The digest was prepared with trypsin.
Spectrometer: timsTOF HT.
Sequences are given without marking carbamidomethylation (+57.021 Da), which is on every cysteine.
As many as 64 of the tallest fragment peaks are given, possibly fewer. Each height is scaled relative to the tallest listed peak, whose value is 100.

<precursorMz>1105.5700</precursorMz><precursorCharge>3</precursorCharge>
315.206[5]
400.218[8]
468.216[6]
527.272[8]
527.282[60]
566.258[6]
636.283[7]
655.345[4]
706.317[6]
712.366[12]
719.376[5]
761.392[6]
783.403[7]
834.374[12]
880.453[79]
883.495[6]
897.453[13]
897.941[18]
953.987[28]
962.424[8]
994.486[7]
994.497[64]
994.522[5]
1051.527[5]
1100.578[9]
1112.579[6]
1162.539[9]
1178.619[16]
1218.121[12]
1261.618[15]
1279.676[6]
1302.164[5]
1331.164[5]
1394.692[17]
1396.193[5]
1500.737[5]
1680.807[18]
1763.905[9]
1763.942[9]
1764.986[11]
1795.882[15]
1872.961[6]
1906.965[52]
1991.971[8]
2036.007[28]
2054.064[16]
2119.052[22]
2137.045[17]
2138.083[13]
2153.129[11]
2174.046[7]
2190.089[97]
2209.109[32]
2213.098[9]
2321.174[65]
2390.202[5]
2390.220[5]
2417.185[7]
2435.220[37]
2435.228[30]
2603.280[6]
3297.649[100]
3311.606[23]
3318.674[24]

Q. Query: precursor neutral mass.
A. It comes to 3313.688 Da, via (m/z − 1.00728) × 3.

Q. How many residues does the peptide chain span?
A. Number of residues: 31.

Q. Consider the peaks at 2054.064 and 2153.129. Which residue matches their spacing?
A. The separation is 99.065, consistent with valine (V) at residue mass 99.068.

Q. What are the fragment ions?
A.
* 2190.089 = b20-H2O
* 880.453 = y9
* 2321.174 = b21
* 994.497 = y10
* 527.282 = y5
* 1906.965 = b17
* 2435.220 = b22
* 2036.007 = b18
* 2119.052 = b19-H2O
* 1680.807 = b15
* 2137.045 = b19
* 2054.064 = y19
* 1178.619 = y12
* 1261.618 = b12
* 834.374 = b7
* 712.366 = y7
* 2153.129 = y20
* 1162.539 = b11
* 400.218 = internal-TALN
* 962.424 = b9
* 783.403 = y8
* 2417.185 = b22-H2O
* 761.392 = y15²⁺
* 2603.280 = b24
* 1279.676 = y13
* 1872.961 = y18-H2O
* 566.258 = internal-PAGQPD
* 706.317 = b6
* 315.206 = y3
* 655.345 = y6

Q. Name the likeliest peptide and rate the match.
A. YQTNQAQGASIVYQQLIETALNPAGQPDPAK
Probability correct: 0.99